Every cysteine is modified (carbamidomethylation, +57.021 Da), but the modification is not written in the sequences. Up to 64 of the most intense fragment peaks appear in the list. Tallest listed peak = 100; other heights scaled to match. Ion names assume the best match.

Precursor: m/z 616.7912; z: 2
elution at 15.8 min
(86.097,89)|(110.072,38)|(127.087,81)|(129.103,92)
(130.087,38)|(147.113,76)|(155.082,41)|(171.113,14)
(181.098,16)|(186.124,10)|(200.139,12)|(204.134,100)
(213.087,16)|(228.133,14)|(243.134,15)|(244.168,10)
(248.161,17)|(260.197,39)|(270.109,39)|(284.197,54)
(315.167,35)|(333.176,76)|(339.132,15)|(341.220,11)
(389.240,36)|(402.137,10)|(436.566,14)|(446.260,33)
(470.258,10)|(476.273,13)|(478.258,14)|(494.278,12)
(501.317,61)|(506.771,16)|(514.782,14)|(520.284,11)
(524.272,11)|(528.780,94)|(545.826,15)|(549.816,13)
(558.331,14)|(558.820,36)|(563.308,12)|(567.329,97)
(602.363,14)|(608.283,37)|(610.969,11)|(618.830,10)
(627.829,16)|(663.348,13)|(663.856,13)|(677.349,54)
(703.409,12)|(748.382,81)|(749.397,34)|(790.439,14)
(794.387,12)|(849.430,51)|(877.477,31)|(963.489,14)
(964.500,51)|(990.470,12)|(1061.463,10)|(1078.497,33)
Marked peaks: 86.097 immonium L/I, 127.087 a2+, 129.103 y1-H2O+, 130.087 y1-NH3+, 147.113 y1+, 155.082 b2+, 260.197 y2+, 270.109 b3+, 389.240 y3+, 476.273 y4+, 563.308 y5+, 608.283 prec-NH3++, 677.349 y6+, 748.382 y7+, 849.430 y8+, 963.489 y9+, 1061.463 y10-NH3+, 1078.497 y10+
Sequences that fit:
#1 GPN(deam)NTANSSEIK [very strong]
Monoisotopic mass: 1231.5681 Da | Precursor mass error: -0.2 ppm | Backbone bonds with an ion: 10 of 11 | Measured neutral mass: 1231.568 Da | Order taken from the database: G1-P2

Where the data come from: Sample source (organism): Homo sapiens. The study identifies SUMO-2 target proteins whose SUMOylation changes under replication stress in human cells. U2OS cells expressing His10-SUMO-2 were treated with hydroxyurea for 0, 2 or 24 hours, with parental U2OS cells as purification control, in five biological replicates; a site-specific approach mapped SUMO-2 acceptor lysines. Conditions of this sample: strain: U2OS; treatment: hydroxyurea; time: 24 h; extract: His10-SUMO-2 conjugate purification (denaturing). Proteins were digested with trypsin. Fragmentation was carried out by HCD.